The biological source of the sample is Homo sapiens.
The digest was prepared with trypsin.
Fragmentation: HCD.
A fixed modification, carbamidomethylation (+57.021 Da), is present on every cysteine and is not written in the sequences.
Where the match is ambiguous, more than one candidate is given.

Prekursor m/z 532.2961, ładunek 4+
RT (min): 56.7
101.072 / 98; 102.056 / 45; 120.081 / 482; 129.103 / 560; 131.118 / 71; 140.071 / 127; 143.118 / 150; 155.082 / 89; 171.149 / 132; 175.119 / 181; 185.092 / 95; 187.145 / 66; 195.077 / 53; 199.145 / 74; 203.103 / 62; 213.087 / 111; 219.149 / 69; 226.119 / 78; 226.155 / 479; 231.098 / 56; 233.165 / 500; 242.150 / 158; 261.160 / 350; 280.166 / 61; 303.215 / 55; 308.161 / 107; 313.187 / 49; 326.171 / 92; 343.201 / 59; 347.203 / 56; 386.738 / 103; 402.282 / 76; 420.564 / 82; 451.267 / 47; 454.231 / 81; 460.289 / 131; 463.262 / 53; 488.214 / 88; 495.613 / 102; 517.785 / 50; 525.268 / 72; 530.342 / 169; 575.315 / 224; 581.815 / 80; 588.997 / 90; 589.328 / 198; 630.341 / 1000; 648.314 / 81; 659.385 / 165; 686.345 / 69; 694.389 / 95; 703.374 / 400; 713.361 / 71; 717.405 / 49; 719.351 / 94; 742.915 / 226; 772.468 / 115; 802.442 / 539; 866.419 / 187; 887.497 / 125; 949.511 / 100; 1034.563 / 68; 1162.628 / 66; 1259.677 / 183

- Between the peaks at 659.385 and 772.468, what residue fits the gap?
  Gap: 113.083 | Match: leucine or isoleucine (L/I) | Residue mass: 113.084

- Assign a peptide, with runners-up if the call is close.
  ETLQAVPKPGAFDLEQVKR
Match confidence: 0.99

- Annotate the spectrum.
  101.072 imm. Q | 102.056 a1 | 120.081 imm. F | 155.082 int PG | 175.119 y1 | 203.103 a2 | 213.087 b2-H2O | 226.119 int PGA | 226.155 int PK | 231.098 b2 | 242.150 int LQ | 303.215 y2 | 313.187 int LQA | 326.171 b3-H2O | 386.738 y6 2+ | 402.282 y3 | 420.564 y11 3+ | 451.267 int PKPGA | 454.231 b4-H2O | 463.262 y12 3+ | 488.214 int PGAFD | 495.613 y13 3+ | 517.785 y8 2+ | 525.268 b5-H2O | 530.342 y4 | 581.815 y10 2+ | 630.341 y11 2+ | 659.385 y5 | 694.389 y12 2+ | 742.915 y13 2+ | 772.468 y6 | 887.497 y7 | 1034.563 y8 | 1162.628 y10 | 1259.677 y11

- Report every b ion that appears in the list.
  b2.

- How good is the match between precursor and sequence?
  +1.0 ppm, based on a calculated m/z of 532.2956.

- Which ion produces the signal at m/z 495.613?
  That's y13 3+ at m/z 495.613, in other words the last 13 residues (PKPGAFDLEQVKR), charge 3+.